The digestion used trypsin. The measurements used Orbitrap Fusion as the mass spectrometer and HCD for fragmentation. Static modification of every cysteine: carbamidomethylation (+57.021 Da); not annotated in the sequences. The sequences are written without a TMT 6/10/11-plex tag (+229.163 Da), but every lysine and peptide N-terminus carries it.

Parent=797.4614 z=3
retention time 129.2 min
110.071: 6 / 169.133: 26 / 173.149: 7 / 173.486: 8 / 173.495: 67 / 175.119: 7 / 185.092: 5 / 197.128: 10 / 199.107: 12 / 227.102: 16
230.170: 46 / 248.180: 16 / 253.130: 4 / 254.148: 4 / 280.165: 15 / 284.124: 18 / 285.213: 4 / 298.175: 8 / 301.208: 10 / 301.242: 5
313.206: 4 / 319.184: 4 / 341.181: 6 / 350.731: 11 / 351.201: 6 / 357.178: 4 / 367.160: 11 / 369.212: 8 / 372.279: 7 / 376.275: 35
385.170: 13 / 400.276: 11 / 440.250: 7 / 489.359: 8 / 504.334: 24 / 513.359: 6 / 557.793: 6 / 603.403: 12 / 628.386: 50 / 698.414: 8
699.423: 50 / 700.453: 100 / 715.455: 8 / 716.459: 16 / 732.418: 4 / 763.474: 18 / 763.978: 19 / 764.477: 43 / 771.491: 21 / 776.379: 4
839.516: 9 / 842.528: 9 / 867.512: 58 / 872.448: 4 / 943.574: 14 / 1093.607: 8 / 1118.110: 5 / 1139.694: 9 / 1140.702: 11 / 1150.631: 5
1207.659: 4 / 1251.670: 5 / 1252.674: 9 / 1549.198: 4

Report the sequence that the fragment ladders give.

The neutral mass of the precursor (m/z 797.4614, 3+) is 2389.362 Da.

y series, read from the C-terminus, beginning at water plus a proton (19.018):
y1 376.275: +357.257 = K(+229.16)
y2 504.334: +128.059 = Q
y3 603.403: +99.069 = V
y4 700.453: +97.050 = P
y5 771.491: +71.038 = A
y6 842.528: +71.037 = A
y7 943.574: +101.046 = T
y9 1139.694: +196.120 = tentatively P + V, order unknown
The gap from the last y ion to the whole peptide (MH+) is 1250.68, which corresponds to a gap, not read here

b series, read from the N-terminus, starting from a proton (1.007):
b1 301.208: +300.201 = A with the terminal +229.16
b2 400.276: +99.068 = V
b3 513.359: +113.083 = L/I
b4 628.386: +115.027 = D
b5 699.423: +71.037 = A
b7 867.512: +168.089 = tentatively A + P, order unknown
b9 1093.607: +226.095 = tentatively E + P, order unknown
b10 1150.631: +57.024 = G
b11 1251.670: +101.039 = T

The steps fix AVLDA[168.089][226.095]GT[196.120]TAAPVQK, where a mass stands for residues that they leave open. Read L as L or I.

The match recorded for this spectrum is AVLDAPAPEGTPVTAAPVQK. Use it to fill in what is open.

PA accounts for the 168.089 gap (calc. 168.090).
PE accounts for the 226.095 gap (calc. 226.095).
PV accounts for the 196.120 gap (calc. 196.121).
The whole peptide comes to 2389.362 Da, against 2389.362 measured.

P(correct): 99%
What each peak is: PV-CO internal at 169.133, PV internal at 197.128, TP internal at 199.107, PE internal at 227.102, whole tag at 230.170, TPV-H2O internal at 280.165, DAP internal at 284.124, TPV internal at 298.175, b1 at 301.208, TAAP internal at 341.181, y4^2 at 350.731, PVTA internal at 369.212, a2 at 372.279, y1 at 376.275, PEGT internal at 385.170, b2 at 400.276, PVTAA internal at 440.250, y2 at 504.334, b3 at 513.359, y3 at 603.403, b4 at 628.386, b5 at 699.423, y4 at 700.453, y5 at 771.491, a7 at 839.516, y6 at 842.528, b7 at 867.512, y7 at 943.574, b9 at 1093.607, y9 at 1139.694, y9 isotope at 1140.702, b10 at 1150.631, b11 at 1251.670